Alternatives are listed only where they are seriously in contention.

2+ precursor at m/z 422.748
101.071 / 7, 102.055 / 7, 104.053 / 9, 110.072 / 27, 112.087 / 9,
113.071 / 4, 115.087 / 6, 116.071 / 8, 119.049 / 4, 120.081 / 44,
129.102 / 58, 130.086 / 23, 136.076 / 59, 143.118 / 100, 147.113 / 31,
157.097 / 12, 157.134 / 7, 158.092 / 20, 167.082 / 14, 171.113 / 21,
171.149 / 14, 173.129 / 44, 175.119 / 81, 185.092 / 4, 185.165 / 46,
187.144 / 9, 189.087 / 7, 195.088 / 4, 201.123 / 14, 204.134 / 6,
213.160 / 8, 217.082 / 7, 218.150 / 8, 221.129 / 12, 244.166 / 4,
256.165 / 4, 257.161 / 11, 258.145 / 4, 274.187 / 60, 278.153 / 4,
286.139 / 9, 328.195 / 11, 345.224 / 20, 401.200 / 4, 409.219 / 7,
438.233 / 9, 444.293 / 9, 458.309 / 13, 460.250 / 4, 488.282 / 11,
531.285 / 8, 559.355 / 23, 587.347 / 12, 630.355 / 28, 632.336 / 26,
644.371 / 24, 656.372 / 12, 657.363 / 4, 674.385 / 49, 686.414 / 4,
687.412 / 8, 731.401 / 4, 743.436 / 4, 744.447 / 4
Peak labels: 175.119 is y1 +R, 274.187 is y2 +V, 345.224 is y3 +A, 458.309 is y4 +L, 559.355 is y5 +T, 674.385 is y6 +D, 171.113 is b2 +GI, 286.139 is b3 +D, 158.092 is y1-NH3, 257.161 is y2-NH3, 328.195 is y3-NH3, 656.372 is y6-H2O, 657.363 is y6-NH3, 143.118 is a2, 258.145 is a3, 401.200 is int DTLA, 112.087 is immonium R-NH3
Call: GIDTLAVR (99%)
Modified residues: none
Chemical formula: C36H65N11O12
Share of listed intensity explained: 40%
Neutral mass: 843.481 Da

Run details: Organism(s): Neurospora crassa. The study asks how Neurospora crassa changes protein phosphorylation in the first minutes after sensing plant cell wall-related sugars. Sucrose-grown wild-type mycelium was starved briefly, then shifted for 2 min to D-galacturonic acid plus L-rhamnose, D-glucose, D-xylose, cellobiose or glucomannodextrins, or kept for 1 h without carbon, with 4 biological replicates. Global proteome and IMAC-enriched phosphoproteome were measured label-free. Recorded for this sample: strain: FGSC 2489; genotype: wild type; medium: Vogel's salts, pre-grown on 2% sucrose; treatment: glucomannodextrins; dose: 2 mM; time: 2 minute. The digesting enzyme was trypsin. Acquisition instrument: Q Exactive.